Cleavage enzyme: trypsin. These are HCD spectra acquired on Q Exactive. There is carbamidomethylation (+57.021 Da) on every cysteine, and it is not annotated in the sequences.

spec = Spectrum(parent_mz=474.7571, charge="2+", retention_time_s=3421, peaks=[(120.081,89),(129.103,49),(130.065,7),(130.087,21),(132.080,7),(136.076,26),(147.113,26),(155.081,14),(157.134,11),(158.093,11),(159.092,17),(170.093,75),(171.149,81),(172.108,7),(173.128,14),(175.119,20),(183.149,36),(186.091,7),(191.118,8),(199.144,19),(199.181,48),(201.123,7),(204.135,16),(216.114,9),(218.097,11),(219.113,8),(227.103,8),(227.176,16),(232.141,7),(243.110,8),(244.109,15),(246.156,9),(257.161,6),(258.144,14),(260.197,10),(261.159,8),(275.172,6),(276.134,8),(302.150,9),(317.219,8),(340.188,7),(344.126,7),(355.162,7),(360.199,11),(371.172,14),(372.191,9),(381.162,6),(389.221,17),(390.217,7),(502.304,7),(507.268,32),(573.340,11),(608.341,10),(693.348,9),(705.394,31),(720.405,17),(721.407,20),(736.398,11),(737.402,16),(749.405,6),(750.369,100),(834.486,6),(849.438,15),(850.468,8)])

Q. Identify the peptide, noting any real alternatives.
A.
#1 VVGWFQGR [very high, 99%]

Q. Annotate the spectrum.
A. 120.081 [F immonium] | 158.093 [y1-17] | 159.092 [W immonium] | 171.149 [a2] | 175.119 [y1] | 199.144 [b2] | 232.141 [y2] | 360.199 [y3] | 507.268 [y4] | 693.348 [y5] | 750.369 [y6] | 849.438 [y7]

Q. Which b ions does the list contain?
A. b2.

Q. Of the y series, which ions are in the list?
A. y1, y2, y3, y4, y5, y6 and y7.

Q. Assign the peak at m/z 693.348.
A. m/z 693.348 = y5; the last 5 residues (WFQGR), charge 1+.

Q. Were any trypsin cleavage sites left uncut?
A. No missed cleavages.